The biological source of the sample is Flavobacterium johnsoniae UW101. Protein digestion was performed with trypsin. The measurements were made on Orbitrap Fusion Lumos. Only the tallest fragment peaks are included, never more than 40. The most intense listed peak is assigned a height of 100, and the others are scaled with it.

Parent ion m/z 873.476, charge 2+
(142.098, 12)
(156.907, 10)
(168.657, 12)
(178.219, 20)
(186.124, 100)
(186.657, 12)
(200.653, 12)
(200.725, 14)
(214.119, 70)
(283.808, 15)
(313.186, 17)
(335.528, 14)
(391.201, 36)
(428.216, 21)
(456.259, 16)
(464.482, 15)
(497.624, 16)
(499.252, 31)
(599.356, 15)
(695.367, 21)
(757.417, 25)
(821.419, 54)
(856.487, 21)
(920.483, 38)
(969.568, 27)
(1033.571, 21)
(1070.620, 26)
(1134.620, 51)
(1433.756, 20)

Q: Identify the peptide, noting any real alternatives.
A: NVVDAITLVSASGKPM(ox)K (99%)

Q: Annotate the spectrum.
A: 186.124 (a2), 214.119 (b2), 313.186 (b3), 391.201 (y3), 428.216 (b4), 499.252 (b5), 599.356 (y6-CH4SO), 695.367 (b7-H2O), 757.417 (y8-CH4SO), 821.419 (y8), 856.487 (y9-CH4SO), 920.483 (y9), 969.568 (y10-CH4SO), 1033.571 (y10), 1070.620 (y11-CH4SO), 1134.620 (y11), 1433.756 (y14)

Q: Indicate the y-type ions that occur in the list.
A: y3, y8, y9, y10, y11 and y14.

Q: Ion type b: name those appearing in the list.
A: b2, b3, b4 and b5.

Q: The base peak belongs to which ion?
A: The ion observed at m/z 186.124 is a2. It represents the first 2 residues (NV), charge 1+, minus CO.